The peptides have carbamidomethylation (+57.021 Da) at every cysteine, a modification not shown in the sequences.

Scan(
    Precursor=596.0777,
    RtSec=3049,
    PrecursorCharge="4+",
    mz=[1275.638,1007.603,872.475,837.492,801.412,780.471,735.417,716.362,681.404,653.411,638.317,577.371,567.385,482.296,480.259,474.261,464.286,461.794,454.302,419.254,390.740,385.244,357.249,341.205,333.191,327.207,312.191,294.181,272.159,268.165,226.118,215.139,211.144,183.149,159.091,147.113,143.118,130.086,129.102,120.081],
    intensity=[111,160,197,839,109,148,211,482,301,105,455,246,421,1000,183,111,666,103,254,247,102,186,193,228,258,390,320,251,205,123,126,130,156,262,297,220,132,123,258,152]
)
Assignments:
  147.113 y1+ +K
  333.191 y2+ +W
  480.259 y3+ +F
  735.417 y6+ +GVV
  872.475 y7+ +H
  1275.638 y11+
  638.317 y11++
  716.362 y13++ +GV
  801.412 y15++ +GI
  226.118 b2+ +PQ
  681.404 b6+
  341.205 b6++
  780.471 b7+ +V
  390.740 b7++
  837.492 b8+ +G
  419.254 b8++
  1007.603 b10+ +IG
  129.102 y1-H2O+
  130.086 y1-NH3+
  653.411 a6+
  120.081 F immonium
  159.091 W immonium
First choice: PQLRSVVGIGVSGQMHGVVFWK
Confidence: confident
Modified residues: none
Molecular formula: C109H173N31O27S
Calculated monoisotopic mass: 2380.2838 Da
Mass error: -0.9 ppm
Intensity explained: 51%
Protein's organism: Homo sapiens
Residues whose order the peaks leave open: P1-Q2, L3-V6, S12-M15, G17-V19

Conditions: Sample: Homo sapiens. The proteins had been digested by trypsin. Dissociation method: HCD.